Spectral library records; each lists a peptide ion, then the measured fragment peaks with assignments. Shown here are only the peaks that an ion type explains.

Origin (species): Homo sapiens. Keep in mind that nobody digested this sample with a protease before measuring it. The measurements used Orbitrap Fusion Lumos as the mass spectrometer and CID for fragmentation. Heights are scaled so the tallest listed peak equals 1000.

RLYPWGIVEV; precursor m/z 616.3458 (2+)
229.119,413 y2-H2O+
247.130,91 y2+
270.193,19 b2+
346.198,368 y3+
433.257,342 b3+
443.752,53 b7++
493.285,222 b8++
516.306,28 y5+
557.807,813 b9++
716.391,87 b5+
773.408,26 b6+
799.438,275 y7+
886.496,1000 b7+
985.565,626 b8+
Estimated probability: 99%

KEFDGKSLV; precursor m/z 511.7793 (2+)
213.159,80 y2-H2O+
231.168,59 y2+
240.134,254 b2-H2O+
241.118,63 b2-NH3+
258.144,72 b2+
386.240,120 GKSL internal
388.186,97 b3-NH3+
405.211,87 b3+
444.235,267 b8-H2O++
444.727,255 b8-NH3++
453.239,751 b8++
485.307,95 y5-H2O+
520.239,395 b4+
577.260,285 b5+
618.347,223 y6+
705.355,713 b6+
765.413,1000 y7+
876.445,401 y8-H2O+
894.457,903 y8+
Estimated probability: 99%